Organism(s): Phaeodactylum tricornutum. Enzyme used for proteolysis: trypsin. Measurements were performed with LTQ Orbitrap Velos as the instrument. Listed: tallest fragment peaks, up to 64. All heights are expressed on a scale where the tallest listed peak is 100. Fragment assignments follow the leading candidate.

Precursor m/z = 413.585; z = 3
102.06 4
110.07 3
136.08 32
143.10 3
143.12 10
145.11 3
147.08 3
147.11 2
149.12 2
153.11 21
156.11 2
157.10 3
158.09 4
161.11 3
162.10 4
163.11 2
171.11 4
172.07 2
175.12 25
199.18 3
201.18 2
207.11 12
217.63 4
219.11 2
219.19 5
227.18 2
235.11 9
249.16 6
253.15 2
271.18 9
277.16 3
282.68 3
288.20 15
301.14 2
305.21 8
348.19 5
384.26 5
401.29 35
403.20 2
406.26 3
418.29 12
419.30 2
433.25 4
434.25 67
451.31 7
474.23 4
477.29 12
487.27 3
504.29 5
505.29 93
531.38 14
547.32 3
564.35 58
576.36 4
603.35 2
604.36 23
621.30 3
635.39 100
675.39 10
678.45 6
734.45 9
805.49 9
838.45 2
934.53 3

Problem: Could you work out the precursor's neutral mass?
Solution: With 1.00728 as the proton mass, (m/z − 1.00728) × 3 = 1237.733 Da.

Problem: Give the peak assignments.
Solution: 102.06 is immonium E, 136.08 is immonium Y, 143.12 is AV-CO internal, 158.09 is y1-NH3, 171.11 is AV internal, 175.12 is y1, 199.18 is LL-CO internal, 207.11 is AY-CO internal, 227.18 is LL internal, 235.11 is AY internal, 249.16 is YL-CO internal, 271.18 is y2-NH3, 277.16 is YL internal, 282.68 is y4²⁺, 288.20 is y2, 348.19 is AYL internal, 384.26 is y3-NH3, 401.29 is y3, 406.26 is a1, 434.25 is b1, 477.29 is a2, 505.29 is b2, 547.32 is y4-NH3, 564.35 is y4, 576.36 is a3, 604.36 is b3, 635.39 is y5, 675.39 is b4, 734.45 is y6, 805.49 is y7, 838.45 is b5

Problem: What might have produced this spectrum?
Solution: (+304.21)-EAVAYLLR
Conf.: very high, 99%

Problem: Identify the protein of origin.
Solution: 3-hydroxyisobutyryl-CoA hydrolase (PTTT1_LOCUS54192, A0A8J9U0B6), residues 161 to 168.

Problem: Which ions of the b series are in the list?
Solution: b1, b2, b3, b4 and b5.